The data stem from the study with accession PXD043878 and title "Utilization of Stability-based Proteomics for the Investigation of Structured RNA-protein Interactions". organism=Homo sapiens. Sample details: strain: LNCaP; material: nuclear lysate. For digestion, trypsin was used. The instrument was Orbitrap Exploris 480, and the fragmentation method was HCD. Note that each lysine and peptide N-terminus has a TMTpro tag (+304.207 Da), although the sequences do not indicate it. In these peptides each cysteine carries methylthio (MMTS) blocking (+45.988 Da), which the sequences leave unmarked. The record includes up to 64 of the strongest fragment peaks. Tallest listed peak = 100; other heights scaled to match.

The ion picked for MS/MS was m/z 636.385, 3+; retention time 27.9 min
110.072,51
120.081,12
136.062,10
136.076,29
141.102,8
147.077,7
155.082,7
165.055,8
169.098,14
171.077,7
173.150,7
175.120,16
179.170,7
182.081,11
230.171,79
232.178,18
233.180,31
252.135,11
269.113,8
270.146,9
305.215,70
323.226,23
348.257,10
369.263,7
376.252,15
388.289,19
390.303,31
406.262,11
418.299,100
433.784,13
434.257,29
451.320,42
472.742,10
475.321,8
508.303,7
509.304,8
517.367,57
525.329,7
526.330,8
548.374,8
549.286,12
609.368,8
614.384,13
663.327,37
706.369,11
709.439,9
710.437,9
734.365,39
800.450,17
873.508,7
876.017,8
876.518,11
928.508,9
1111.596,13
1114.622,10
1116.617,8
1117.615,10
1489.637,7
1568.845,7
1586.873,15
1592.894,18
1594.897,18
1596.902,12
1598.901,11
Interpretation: EKIQGEYK
Estimated confidence: 90%
Mods: only the fixed ones | Chemical formula: C68[13C]21H146N14[15N]6O24 | Monoisotopic mass: 1906.1345 Da | Share of listed intensity explained: 20% | Bond coverage: 6 of 7 | From protein: ATP-dependent RNA helicase A (DHX9, Q08211) | Position in protein: 192-199 | Organism: Homo sapiens | Neutral mass: 1906.133 Da
Ions assigned: 451.32 -> y1, 614.38 -> y2, 800.45 -> y4, 928.51 -> y5, 434.26 -> b1, 433.78 -> b2++, 406.26 -> a1, 136.08 -> Y immonium, 305.22 -> tag ion